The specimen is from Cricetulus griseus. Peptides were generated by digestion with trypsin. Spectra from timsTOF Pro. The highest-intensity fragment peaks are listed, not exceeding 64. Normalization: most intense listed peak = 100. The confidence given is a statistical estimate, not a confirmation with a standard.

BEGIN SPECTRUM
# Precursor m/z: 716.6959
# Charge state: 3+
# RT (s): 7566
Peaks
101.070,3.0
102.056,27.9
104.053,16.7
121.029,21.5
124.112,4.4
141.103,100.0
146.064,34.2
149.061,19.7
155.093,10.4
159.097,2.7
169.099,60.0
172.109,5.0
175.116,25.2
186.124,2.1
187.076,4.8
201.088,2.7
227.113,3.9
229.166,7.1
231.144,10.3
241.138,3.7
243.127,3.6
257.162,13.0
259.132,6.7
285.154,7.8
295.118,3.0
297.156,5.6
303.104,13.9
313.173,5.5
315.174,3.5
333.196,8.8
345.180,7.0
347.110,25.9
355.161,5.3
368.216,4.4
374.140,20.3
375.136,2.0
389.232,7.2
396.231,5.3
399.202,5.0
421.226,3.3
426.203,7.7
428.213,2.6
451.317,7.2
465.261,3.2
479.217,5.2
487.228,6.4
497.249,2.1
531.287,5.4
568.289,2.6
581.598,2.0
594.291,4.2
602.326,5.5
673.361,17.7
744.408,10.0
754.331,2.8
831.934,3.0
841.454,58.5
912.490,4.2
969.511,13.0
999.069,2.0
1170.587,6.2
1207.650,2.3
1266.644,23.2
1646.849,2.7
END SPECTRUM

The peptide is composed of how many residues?
Residue count: 23.

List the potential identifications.
#1 [Acetyl]-MEALPAAGVPAEGAPAAAGAEVR, 99%

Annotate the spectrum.
841.454 y9
146.064 a1
102.056 imm. E
175.116 y1
1266.644 y14
374.140 b3
673.361 y7
104.053 imm. M
303.104 b2
257.162 y2-NH3
969.511 y11
744.408 y8
487.228 b4
297.156 int. PAAG
602.326 y6
531.287 y5
355.161 int. PAEG
912.490 y10
421.226 y9²⁺